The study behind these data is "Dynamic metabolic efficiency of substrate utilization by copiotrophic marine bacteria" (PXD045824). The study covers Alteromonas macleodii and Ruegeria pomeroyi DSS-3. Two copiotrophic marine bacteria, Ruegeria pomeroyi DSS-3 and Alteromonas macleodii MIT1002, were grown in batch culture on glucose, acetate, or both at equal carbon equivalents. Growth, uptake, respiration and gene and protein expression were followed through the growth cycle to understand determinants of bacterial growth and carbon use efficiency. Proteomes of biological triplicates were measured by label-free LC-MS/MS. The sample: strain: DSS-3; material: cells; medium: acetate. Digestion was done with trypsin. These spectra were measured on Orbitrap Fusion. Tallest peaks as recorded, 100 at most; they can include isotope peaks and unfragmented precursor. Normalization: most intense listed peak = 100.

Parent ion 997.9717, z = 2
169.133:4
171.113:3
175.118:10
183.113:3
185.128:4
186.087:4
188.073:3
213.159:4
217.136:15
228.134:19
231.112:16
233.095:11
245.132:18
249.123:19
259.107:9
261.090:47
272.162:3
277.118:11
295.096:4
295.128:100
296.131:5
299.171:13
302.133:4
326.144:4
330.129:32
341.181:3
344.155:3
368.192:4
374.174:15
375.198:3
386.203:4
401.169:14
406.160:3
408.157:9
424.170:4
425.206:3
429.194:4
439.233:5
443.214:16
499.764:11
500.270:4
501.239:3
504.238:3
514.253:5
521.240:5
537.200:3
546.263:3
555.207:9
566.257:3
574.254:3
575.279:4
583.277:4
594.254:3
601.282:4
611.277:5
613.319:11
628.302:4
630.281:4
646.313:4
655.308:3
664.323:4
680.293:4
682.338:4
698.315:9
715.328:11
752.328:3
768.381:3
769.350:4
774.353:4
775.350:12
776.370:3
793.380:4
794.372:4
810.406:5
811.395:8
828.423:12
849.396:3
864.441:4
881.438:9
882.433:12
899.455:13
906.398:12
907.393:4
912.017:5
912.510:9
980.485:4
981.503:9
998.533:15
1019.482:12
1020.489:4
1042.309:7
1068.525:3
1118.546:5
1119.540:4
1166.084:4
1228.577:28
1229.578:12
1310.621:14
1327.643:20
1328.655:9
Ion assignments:
  295.128 y2
  424.170 y3
  555.207 y4
  228.134 b2
  299.171 b3
  386.203 b4
  514.253 b6
  628.302 b7
  715.328 b8
  828.423 b9
  899.455 b10
  1228.577 b13
  1327.643 b14
  277.118 y2-H2O
  406.160 y3-H2O
  537.200 y4-H2O
  368.192 b4-H2O
  439.233 b5-H2O
  611.277 b7-NH3
  698.315 b8-NH3
  810.406 b9-H2O
  811.395 b9-NH3
  881.438 b10-H2O
  882.433 b10-NH3
  981.503 b11-NH3
  1310.621 b14-NH3
  171.113 internal AV
  185.128 internal LA
  186.087 internal NA
  213.159 internal VI
  217.136 internal IM-CO
  233.095 internal ME-CO
  245.132 internal IM
  261.090 internal ME
  272.162 internal SLA
  330.129 internal VDD
  344.155 internal NASA
  374.174 internal IME
  408.157 internal MEF
  429.194 internal VDDV
  443.214 internal DDVI
  521.240 internal IMEF
  296.131 y2 iso1
  1229.578 b13 iso1
  1328.655 b14 iso1
Proposed sequence: INASAGNSLAVDDVIMEFE
Estimated confidence: 98%
Calculated mass: 1993.9303 Da
Mass error: -0.7 ppm
Explained intensity: 64%
Backbone bonds with an ion: 13 of 18
Taxon: Ruegeria pomeroyi
Neutral mass: 1993.929 Da
Order not fixed by the main ion series: I1-N2, A5-G6, V11-D13, F18-E19